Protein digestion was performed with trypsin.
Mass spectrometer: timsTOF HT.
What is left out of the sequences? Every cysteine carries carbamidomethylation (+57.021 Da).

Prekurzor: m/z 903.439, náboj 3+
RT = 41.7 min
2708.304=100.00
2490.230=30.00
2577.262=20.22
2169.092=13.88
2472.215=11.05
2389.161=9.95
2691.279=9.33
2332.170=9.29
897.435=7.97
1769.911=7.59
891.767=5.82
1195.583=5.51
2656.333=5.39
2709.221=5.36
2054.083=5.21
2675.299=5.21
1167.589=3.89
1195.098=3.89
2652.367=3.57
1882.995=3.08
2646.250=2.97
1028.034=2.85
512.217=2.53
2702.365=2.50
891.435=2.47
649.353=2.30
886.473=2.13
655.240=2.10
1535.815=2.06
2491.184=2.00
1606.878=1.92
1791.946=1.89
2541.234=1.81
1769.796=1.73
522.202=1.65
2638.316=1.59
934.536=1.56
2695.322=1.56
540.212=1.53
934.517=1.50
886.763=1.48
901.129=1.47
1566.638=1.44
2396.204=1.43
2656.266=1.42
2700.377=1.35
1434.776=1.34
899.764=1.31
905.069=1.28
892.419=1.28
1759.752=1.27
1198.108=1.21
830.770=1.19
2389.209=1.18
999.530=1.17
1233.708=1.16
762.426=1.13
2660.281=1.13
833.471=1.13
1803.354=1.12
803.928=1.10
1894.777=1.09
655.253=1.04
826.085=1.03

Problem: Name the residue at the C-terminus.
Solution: Lysine, K.

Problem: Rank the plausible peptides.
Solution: MSTGYDGNIYATSNAGNQFLQISKK
Confidence: 99%
Other candidates: none

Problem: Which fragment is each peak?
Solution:
512.217 a5
522.202 b5-H2O
540.212 b5
655.240 b6
803.928 y15^2
897.435 p-H2O^3
1195.098 y22^2
1233.708 y11
1434.776 y13
1535.815 y14
1606.878 y15
1769.911 y16
1882.995 y17
2054.083 y19
2169.092 y20
2332.170 y21
2389.161 y22
2472.215 y23-H2O
2490.230 y23
2577.262 y24
2708.304 p

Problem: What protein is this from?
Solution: T9SS C-terminal target domain-containing protein (D1631_01045, A0A3M7TCE3), residues 140 to 164 (not unique: other genes encoding it, 1).

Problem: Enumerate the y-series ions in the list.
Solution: y11, y13, y14, y15, y16, y17, y19, y20, y21, y22, y23 and y24.